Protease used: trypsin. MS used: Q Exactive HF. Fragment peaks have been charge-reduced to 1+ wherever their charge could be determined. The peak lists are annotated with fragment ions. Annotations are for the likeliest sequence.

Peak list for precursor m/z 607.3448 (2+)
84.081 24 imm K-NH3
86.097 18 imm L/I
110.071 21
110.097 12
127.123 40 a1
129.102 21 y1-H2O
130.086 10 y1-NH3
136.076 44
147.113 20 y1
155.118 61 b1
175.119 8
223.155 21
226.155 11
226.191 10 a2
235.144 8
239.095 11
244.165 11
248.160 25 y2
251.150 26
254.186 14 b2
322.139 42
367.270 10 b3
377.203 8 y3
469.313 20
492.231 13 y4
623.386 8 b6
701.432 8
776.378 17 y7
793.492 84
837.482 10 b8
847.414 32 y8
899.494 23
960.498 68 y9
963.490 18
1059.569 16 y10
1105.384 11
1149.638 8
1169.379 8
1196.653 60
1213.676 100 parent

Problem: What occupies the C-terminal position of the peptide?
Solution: That is lysine (K).

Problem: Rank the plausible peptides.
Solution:
  [+26.0157]-KVIAANVDETK, probability 0.85

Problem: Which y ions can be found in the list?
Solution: y1, y2, y3, y4, y7, y8, y9 and y10.

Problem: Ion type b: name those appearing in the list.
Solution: b1, b2, b3, b6 and b8.

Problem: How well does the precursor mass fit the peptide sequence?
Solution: The deviation from the calculated m/z of 607.3430 is +3.0 ppm.

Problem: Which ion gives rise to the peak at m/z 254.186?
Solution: The peak at m/z 254.186 belongs to b2, i.e. the first 2 residues (KV), charge 1+.